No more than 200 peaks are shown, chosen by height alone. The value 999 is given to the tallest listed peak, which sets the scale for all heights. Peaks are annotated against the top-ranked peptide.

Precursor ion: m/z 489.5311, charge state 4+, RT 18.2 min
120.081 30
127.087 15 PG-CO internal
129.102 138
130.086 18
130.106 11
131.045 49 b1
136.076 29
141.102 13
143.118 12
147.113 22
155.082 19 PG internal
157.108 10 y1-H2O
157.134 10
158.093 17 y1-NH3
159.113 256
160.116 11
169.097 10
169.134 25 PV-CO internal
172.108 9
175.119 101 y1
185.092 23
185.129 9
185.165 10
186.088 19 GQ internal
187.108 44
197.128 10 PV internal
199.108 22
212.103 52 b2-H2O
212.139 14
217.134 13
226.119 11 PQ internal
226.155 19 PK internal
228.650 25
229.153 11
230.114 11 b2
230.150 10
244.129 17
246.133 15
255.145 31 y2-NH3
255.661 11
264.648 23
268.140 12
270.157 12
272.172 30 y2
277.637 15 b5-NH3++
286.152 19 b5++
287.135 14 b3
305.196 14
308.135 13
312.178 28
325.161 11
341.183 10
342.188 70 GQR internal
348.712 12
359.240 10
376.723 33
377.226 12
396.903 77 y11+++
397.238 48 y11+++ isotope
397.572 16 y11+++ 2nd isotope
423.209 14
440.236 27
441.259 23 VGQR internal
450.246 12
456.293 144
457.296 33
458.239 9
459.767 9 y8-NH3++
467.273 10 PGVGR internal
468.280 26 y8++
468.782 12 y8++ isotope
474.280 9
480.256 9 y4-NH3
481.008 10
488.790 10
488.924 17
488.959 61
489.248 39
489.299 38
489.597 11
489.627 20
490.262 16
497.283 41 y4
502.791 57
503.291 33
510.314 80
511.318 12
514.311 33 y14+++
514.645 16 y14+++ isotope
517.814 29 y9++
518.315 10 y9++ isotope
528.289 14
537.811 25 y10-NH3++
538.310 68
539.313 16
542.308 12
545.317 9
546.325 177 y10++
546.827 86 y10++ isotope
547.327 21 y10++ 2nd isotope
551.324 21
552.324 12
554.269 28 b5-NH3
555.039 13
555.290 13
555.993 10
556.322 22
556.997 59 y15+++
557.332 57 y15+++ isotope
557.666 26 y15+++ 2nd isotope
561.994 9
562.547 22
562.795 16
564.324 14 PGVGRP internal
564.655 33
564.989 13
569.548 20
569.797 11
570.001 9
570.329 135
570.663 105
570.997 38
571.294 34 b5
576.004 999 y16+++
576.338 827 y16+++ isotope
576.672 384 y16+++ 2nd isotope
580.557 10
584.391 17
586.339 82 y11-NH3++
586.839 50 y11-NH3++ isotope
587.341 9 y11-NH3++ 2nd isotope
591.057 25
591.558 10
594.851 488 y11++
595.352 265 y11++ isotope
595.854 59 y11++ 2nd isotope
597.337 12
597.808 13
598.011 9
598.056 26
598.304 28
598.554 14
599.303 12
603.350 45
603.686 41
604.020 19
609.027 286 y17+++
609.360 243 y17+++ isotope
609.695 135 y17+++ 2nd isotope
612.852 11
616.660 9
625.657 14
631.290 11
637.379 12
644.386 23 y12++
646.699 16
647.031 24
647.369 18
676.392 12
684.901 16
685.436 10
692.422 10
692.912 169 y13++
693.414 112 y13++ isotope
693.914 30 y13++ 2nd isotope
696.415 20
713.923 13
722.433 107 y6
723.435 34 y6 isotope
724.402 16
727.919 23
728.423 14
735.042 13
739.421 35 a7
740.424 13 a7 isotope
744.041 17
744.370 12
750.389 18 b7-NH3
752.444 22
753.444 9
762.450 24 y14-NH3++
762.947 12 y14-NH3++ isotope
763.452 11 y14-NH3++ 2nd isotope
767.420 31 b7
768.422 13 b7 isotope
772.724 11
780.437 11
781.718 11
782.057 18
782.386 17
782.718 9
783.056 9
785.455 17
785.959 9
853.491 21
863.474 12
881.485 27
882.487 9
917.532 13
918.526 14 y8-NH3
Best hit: (+43.01)-SVGQRPVPGVGRPKPQPR (0.99)
Calculated monoisotopic mass: 1954.0973 Da
Explained intensity: 66%
Bond coverage: 14 of 17
Source protein: Unconventional myosin-If (MYO1F, O00160)
Residues: 1023-1040
Protein's organism: Homo sapiens
Observed mass: 1954.095 Da

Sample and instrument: Sample: Homo sapiens. Experimental condition: clinical group: histologically normal; time: adult; material: natural killer cells; extract: basic reversed-phase peptide fractionation; method: basic reversed-phase fractionation, LTQ Orbitrap Elite; fraction: 11. Protein digestion was performed with trypsin. Peptide fragmentation: HCD.